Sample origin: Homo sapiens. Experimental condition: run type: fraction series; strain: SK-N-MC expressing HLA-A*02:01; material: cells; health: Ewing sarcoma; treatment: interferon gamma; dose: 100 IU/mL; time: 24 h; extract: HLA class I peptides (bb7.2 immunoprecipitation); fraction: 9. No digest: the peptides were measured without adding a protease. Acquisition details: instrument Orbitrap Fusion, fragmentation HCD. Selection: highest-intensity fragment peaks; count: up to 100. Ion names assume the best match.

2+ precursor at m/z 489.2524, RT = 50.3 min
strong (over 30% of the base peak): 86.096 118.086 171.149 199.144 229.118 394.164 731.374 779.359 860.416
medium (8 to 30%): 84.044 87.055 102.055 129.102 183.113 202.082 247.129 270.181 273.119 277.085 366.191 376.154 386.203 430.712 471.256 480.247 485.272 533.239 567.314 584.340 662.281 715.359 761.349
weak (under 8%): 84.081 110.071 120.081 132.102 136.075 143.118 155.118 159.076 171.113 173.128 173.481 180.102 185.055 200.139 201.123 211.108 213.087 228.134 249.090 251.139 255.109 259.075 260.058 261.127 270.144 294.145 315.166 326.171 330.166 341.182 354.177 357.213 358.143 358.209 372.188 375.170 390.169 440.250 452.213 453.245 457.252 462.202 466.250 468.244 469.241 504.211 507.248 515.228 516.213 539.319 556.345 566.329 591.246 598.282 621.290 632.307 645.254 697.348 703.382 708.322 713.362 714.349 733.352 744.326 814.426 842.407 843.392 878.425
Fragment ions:
84.044 immonium E-18
86.096 immonium L/I
87.055 immonium N
102.055 immonium E
118.086 y1
143.118 internal-VA-28
159.076 internal-AS
171.113 internal-VA
171.149 a2
199.144 b2
200.139 internal-NI-28
202.082 internal-SN
228.134 internal-NI
229.118 y2-18
247.129 y2
249.090 internal-M(+15.99)E-28
255.109 internal-ASN-18
259.075 internal-M(+15.99)E-18
261.127 internal-IM(+15.99)
270.181 b3
273.119 internal-ASN
277.085 internal-M(+15.99)E
315.166 internal-SNI
330.166 y3-64
357.213 b4
372.188 internal-VASN
375.170 internal-NIM(+15.99)
376.154 y3-18
386.203 internal-ASNI
390.169 internal-IM(+15.99)E
394.164 y3
453.245 b5-18
457.252 p-64^2
462.202 internal-SNIM(+15.99)
471.256 b5
480.247 p-18^2
504.211 internal-NIM(+15.99)E
507.248 y4
556.345 a6
566.329 b6-18
567.314 b6-17
584.340 b6
621.290 y5
703.382 a7
708.322 y6
713.362 b7-18
714.349 b7-17
715.359 y7-64
731.374 b7
761.349 y7-18
779.359 y7
814.426 y8-64
842.407 b8-18
843.392 b8-17
860.416 b8
878.425 y8
Best candidate: VVASNIM(+15.99)EV - 99%
Modifications: oxidation on M7
Monoisotopic mass: 976.4899 Da
Mass error: +0.3 ppm
Explained intensity: 77%
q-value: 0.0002
Source protein: 6-phosphofructo-2-kinase/fructose-2,6-bisphosphatase 3 (PFKFB3, Q16875)
Residues: 160-168
Protein's organism: Homo sapiens
Observed mass: 976.490 Da
Residues the ladder does not order: none